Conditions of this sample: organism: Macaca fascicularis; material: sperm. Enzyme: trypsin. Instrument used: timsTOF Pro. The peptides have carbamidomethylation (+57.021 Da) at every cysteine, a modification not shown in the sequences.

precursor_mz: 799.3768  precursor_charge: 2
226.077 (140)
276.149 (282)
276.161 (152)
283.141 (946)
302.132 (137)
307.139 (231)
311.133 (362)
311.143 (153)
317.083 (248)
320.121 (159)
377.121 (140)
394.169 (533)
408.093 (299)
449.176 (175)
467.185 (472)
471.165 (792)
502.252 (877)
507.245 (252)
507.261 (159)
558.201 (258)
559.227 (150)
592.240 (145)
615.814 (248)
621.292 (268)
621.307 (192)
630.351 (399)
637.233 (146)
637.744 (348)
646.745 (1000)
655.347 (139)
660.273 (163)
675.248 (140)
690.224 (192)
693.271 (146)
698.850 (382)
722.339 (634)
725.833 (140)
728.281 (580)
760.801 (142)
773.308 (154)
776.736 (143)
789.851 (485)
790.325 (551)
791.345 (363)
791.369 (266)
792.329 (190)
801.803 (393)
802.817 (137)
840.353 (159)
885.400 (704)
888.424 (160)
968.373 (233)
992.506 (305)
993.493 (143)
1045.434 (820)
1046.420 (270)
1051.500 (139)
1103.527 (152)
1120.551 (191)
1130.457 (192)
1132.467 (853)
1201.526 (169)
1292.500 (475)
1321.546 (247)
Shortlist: {"SDFQQSFQKPETR": 0.80}
Observed mass: 1596.739 Da
Assigned peaks:
276.161	y2
502.252	y4
615.814	y10-H2O 2+
630.351	y5
693.271	b6
840.353	b7
992.506	y8
1103.527	y9-NH3
1120.551	y9